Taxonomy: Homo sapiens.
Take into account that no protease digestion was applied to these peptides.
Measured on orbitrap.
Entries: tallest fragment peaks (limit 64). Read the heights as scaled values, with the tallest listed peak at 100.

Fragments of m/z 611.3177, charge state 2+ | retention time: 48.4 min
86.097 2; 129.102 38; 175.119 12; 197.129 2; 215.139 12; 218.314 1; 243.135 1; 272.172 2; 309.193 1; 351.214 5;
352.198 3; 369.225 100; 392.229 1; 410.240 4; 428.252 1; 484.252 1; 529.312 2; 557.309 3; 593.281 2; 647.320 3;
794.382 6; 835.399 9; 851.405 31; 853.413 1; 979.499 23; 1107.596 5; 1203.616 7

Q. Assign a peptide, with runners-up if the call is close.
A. {"EIKGFYDPPR": "confident, 99%"}

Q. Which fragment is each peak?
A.
| m/z | ion |
|---|---|
| 86.097 | imm L/I |
| 175.119 | y1 |
| 215.139 | a2 |
| 243.135 | b2 |
| 272.172 | y2 |
| 351.214 | y3-H2O |
| 352.198 | y3-NH3 |
| 369.225 | y3 |
| 410.240 | b4-H2O |
| 428.252 | b4 |
| 484.252 | y4 |
| 557.309 | b5-H2O |
| 647.320 | y5 |
| 794.382 | y6 |
| 835.399 | b7-H2O |
| 851.405 | y7 |
| 853.413 | b7 |
| 979.499 | y8 |